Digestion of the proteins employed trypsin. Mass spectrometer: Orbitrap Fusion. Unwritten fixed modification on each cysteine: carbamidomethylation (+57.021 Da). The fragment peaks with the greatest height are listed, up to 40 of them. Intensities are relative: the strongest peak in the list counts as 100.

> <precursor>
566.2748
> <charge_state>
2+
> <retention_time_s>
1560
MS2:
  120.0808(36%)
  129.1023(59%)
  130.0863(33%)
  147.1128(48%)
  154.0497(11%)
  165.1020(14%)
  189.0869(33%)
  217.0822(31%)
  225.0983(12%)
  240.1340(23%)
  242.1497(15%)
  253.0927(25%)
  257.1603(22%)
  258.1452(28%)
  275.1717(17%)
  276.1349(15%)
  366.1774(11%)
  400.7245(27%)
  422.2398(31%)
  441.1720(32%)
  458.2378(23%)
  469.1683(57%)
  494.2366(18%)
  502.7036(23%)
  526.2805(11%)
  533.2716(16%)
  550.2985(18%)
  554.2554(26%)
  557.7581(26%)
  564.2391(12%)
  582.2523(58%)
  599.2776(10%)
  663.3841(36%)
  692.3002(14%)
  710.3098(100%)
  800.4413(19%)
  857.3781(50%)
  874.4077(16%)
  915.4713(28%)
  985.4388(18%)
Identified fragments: 710.3098 is b6; 129.1023 is y1-H2O; 582.2523 is b5; 469.1683 is b4; 857.3781 is b7; 147.1128 is y1; 663.3841 is y5; 120.0808 is immonium F; 189.0869 is a2; 130.0863 is y1-NH3; 441.1720 is a4; 422.2398 is y3; 217.0822 is b2; 915.4713 is y7; 258.1452 is y2-NH3; 400.7245 is y6++; 554.2554 is a5; 557.7581 is precursor-NH3++; 253.0927 is internal-DH; 458.2378 is y7++; 257.1603 is y2-H2O; 800.4413 is y6; 494.2366 is internal-DHLQ; 550.2985 is y4; 985.4388 is b8; 275.1717 is y2; 533.2716 is y4-NH3; 242.1497 is internal-LQ; 276.1349 is internal-QF; 692.3002 is b6-H2O; 225.0983 is internal-DH-CO; 564.2391 is b5-H2O; 526.2805 is internal-HLQF; 366.1774 is internal-DHL
Top candidate: SEDHLQFQK [almost certain]
Mass error: -0.5 ppm; Bond coverage: 7 of 8; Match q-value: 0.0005; Residues whose order the peaks leave open: S1-E2